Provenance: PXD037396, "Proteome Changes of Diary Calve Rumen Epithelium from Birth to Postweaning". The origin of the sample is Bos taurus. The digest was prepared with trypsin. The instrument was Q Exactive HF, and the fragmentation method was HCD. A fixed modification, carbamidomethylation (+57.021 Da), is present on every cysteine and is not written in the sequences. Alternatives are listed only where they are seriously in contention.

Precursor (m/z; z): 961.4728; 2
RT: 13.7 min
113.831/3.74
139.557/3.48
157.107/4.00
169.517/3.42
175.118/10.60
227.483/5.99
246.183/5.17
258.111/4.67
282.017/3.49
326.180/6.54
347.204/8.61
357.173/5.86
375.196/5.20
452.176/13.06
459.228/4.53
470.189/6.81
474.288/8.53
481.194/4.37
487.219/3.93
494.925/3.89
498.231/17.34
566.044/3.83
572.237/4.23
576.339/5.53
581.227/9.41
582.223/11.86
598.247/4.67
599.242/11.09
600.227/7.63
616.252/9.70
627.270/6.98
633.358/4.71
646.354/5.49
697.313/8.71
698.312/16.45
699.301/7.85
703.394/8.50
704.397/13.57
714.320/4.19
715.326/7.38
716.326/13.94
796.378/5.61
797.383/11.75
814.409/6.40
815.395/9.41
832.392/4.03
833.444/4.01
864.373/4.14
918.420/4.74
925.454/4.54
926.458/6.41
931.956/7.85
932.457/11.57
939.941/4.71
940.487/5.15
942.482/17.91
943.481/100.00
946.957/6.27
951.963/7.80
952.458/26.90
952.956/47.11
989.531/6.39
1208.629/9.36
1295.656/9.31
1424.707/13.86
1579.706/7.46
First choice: RPEDESPPAAAATSGAAPAR
Confidence: 90%
Modifications: none; Theoretical neutral mass: 1920.9290 Da; From protein: Pro-apoptotic WT1 regulator (PAWR, A0AAA9SBK0); Location: 108-127; Protein's organism: Bos taurus; Observed mass: 1920.931 Da
Peak identities: {"157.107": "y1-H2O", "175.118": "y1", "326.180": "y3-NH3", "481.194": "b4-NH3", "498.231": "b4", "627.270": "b5", "926.458": "y11-NH3", "943.481": "y11", "952.458": "precursor-H2O^2", "952.956": "precursor-NH3^2", "1208.629": "y14", "1295.656": "y15", "1424.707": "y16", "1579.706": "b17"}